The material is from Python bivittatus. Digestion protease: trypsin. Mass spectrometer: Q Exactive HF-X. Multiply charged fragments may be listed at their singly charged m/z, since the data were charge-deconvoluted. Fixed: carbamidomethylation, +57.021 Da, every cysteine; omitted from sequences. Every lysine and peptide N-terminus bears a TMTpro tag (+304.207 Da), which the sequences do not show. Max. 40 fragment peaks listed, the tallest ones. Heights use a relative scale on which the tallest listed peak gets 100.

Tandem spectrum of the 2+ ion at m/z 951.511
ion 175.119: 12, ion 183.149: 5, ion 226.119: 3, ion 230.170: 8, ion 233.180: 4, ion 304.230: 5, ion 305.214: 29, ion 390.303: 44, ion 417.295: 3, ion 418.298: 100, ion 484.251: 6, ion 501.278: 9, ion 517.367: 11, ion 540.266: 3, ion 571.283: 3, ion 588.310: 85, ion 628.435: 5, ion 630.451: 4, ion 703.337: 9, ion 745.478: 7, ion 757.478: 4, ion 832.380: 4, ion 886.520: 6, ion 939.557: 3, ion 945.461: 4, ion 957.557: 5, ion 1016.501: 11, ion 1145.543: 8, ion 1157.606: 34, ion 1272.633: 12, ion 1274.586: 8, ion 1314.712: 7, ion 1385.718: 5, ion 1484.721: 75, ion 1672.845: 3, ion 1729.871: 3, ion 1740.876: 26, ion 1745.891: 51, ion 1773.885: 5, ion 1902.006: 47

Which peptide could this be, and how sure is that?
LPIEEALEDSPQTR (99%)

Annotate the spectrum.
418.30 b1; 588.31 y5; 1484.72 y13; 1902.01 precursor; 390.30 a1; 305.21 tag ion; 175.12 y1; 1016.50 y9; 501.28 y4; 703.34 y6; 1145.54 y10; 1274.59 y11; 1314.71 b9; 484.25 y4-NH3; 886.52 b5; 628.44 b3; 957.56 b6; 757.48 b4; 945.46 y8; 832.38 y7; 571.28 y5-NH3; 540.27 int PIEEA; 226.12 int PQ